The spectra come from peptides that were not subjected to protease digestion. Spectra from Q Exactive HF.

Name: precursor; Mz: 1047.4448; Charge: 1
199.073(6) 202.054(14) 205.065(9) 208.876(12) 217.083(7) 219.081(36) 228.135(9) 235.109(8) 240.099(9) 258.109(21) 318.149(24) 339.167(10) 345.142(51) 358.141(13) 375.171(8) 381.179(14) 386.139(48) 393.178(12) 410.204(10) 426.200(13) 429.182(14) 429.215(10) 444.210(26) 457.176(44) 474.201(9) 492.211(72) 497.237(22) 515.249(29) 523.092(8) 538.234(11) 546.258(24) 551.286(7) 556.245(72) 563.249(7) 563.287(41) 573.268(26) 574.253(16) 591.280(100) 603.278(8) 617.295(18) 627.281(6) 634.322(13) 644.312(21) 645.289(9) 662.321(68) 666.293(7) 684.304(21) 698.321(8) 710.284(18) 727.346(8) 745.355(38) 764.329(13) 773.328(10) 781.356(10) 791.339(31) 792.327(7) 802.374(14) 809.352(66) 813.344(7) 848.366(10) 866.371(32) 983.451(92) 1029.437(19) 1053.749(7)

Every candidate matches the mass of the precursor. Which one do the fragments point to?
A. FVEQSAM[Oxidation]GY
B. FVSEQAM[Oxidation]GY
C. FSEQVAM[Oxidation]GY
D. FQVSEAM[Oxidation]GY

It is C, FSEQVAM[Oxidation]GY. Totals of matched b and y ions: 6 for A, 6 for B, 11 for C and 6 for D.

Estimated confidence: 0.99
Annotation:
386.14,y3
457.18,y4
556.25,y5
684.30,y6
813.34,y7
235.11,b2
492.21,b4
591.28,b5
662.32,b6
809.35,b7
866.37,b8
393.18,y4-CH4SO
474.20,b4-H2O
573.27,b5-H2O
574.25,b5-NH3
644.31,b6-H2O
645.29,b6-NH3
745.36,b7-CH4SO
791.34,b7-H2O
792.33,b7-NH3
802.37,b8-CH4SO
848.37,b8-H2O
563.29,a5
634.32,a6
781.36,a7
983.45,p-CH4SO
1029.44,p-H2O
199.07,int(SE-H2O)
205.07,int(M[Oxidation]G)
217.08,int(SE)
219.08,int(AM[Oxidation])
228.14,int(QV)
240.10,int(EQ-H2O)
258.11,int(EQ)
318.15,int(VAM[Oxidation])
345.14,int(SEQ)
375.17,int(VAM[Oxidation]G)
444.21,int(SEQV)